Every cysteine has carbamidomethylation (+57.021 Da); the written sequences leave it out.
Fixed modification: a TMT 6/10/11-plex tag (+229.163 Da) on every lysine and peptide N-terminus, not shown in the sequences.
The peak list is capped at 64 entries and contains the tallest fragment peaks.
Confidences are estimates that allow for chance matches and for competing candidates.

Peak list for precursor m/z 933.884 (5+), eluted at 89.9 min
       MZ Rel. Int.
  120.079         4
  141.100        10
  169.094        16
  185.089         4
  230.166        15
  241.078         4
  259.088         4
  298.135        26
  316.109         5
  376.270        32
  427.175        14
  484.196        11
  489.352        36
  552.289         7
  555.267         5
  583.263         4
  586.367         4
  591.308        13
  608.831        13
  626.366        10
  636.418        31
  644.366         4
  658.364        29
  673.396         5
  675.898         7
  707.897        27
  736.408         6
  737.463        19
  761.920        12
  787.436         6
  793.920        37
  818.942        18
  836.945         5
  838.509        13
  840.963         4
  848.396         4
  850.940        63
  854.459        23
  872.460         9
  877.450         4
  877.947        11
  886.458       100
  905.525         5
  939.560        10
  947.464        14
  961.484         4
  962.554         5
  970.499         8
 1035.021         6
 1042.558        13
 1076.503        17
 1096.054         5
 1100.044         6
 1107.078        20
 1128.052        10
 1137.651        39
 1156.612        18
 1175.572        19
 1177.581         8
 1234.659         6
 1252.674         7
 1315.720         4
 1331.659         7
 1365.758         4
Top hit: TLRCPVM(ox)LVVGDNAPAEEGVVECNSKLDPTTTTFLK
Certainty: high
Modified residues: oxidation on M7 | Elemental formula: C194[13C]12H341N48[15N]3O64S3 | Theoretical neutral mass: 4664.4472 Da | Matched intensity: 78% | Cleavages seen: 25 of 35 | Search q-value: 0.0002 | Neutral mass: 4664.384 Da | Residues whose order the peaks leave open: T1-M7, P15-A16, C23-N24, S25-K26, P29-T30
What each peak is: F immonium 120.079 | int(AP-CO) 141.100 | int(AP) 169.094 | tag ion 230.166 | int(EE-H2O) 241.078 | int(EE) 259.088 | int(PAE) 298.135 | int(EEG) 316.109 | y1 376.270 | int(PAEE) 427.175 | int(PAEEG) 484.196 | y2 489.352 | b7 2+ 552.289 | int(PAEEGV) 583.263 | int(KLD) 586.367 | b8 2+ 608.831 | y3 636.418 | b9 2+ 658.364 | int(SKLD) 673.396 | b10 2+ 707.897 | b11 2+ 736.408 | y4 737.463 | b12 2+ 793.920 | y5 838.509 | b13 2+ 850.940 | b14-H2O 2+ 877.450 | b14-NH3 2+ 877.947 | b14 2+ 886.458 | y12 2+ 905.525 | y6 939.560 | b16 2+ 970.499 | b17 2+ 1035.021 | y14 2+ 1042.558 | y15 2+ 1107.078 | b19 2+ 1128.052 | y8 1137.651 | y16 2+ 1156.612 | b20 2+ 1177.581 | y18 2+ 1234.659 | y9 1252.674 | b9 1315.720 | y10 1365.758

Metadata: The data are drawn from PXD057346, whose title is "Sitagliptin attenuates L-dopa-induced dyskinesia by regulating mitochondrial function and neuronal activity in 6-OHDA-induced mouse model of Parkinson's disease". The analysed material came from Mus musculus. Cleaved with trypsin. For these measurements the instrument was Orbitrap Exploris 240 and fragmentation was done by HCD.